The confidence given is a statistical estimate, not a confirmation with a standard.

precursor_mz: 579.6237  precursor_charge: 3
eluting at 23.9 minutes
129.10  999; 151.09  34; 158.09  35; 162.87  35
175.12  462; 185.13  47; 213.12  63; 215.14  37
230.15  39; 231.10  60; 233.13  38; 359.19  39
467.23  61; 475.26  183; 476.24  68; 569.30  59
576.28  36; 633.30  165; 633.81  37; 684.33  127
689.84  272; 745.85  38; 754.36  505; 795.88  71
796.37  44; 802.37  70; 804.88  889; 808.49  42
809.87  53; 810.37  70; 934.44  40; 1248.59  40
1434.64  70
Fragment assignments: 158.09 (y1-17) | 175.12 (y1) | 213.12 (b2-17) | 230.15 (b2) | 231.10 (internal-TE) | 359.19 (b3) | 467.23 (y3) | 476.24 (y7(2+)) | 569.30 (b5-17) | 576.28 (y9(2+)) | 633.30 (y10(2+)) | 689.84 (y11(2+)) | 745.85 (y12-17(2+)) | 754.36 (y12(2+)) | 795.88 (y13-18(2+)) | 796.37 (y13-17(2+)) | 804.88 (y13(2+)) | 934.44 (y7-17)
Interpretation: KTELNAEAQREYER
Probability: 0.99
Formula: C72H117N23O27

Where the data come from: The biological material was derived from Microbacterium sp. Conditions of this sample: strain: Viu2A. Proteins were digested with trypsin. Acquisition was done on Q Exactive HF.